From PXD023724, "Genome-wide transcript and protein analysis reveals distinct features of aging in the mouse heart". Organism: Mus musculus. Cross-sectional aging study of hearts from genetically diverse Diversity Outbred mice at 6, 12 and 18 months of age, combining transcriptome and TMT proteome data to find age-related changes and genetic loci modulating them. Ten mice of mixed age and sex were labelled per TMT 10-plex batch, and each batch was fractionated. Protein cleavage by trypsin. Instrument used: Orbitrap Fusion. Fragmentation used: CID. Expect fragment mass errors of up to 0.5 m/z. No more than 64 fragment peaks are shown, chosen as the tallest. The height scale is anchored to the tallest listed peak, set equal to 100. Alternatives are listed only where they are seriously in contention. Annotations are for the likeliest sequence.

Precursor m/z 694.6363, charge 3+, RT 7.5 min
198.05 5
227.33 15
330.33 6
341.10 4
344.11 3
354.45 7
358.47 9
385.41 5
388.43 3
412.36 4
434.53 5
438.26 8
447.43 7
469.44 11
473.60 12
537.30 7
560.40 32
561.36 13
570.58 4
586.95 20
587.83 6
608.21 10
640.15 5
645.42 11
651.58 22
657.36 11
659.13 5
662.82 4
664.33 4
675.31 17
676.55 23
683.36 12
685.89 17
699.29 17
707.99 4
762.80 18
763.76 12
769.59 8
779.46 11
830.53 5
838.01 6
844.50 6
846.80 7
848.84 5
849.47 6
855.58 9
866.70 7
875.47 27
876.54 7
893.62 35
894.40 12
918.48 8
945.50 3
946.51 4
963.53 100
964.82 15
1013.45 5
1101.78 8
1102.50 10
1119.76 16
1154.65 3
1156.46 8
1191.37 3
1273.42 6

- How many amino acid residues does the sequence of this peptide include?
  Number of residues: 16.

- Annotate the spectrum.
  y_4 537.30
y_5 651.58
y_6 779.46
y_7 893.62
y_7^2 447.43
y_9 1119.76
b_2 473.60
b_4 675.31
b_6 849.47
b_7 963.53
y_7-18 875.47
y_9-18 1101.78
b_13-18^2 838.01
y_9^2 or b_3 560.40

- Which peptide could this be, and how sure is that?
  1. (+229.16)-ENSDSSNPENQNM(+15.99)NTR (0.99)